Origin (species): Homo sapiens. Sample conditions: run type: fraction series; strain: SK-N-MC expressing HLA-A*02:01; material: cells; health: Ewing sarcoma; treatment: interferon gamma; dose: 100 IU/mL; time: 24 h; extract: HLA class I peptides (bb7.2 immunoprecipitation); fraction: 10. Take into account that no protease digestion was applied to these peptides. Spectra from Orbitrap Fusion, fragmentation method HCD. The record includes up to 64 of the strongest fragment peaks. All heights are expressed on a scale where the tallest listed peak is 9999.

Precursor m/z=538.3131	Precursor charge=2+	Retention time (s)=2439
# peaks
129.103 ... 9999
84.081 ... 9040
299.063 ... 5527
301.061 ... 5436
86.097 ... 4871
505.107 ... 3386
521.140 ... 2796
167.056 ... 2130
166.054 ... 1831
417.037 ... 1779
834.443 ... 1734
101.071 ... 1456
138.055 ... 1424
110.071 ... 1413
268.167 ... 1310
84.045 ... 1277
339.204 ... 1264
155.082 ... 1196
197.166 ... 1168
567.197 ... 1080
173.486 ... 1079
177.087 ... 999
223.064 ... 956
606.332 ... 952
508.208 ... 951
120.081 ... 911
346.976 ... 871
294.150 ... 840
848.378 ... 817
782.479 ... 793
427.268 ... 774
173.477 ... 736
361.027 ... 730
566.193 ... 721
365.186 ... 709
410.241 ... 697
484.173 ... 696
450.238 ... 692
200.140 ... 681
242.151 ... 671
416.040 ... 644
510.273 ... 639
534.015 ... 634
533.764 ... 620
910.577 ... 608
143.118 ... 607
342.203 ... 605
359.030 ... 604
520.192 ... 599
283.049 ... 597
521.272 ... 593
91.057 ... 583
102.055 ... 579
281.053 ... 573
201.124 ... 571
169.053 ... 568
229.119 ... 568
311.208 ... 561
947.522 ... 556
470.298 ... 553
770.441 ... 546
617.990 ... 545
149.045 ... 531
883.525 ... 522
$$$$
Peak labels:
166.054: y1
294.150: y2
365.186: y3
606.332: y5
834.443: y7
947.522: y8
470.298: b4
782.479: b7
910.577: b8
102.055: y1-CH4SO
770.441: y7-CH4SO
883.525: y8-CH4SO
84.045: imm Q-NH3
84.081: imm K-NH3
86.097: imm L/I
101.071: imm Q
Suggested sequence: KLLDLQAKM(+15.99)
Confidence: 0.90
Alternatives: none
Mods: oxidation on M9; Chemical formula: C47H86N12O14S; Calculated monoisotopic mass: 1074.6107 Da; Error: +0.9 ppm; Matched intensity: 30%; Bond coverage: 6 of 8; Protein: Centromere protein I (CENPI, Q92674); Protein positions: 221-229; Species: Homo sapiens; Neutral mass: 1074.612 Da; Residues the ladder does not order: L3-D4, L5-Q6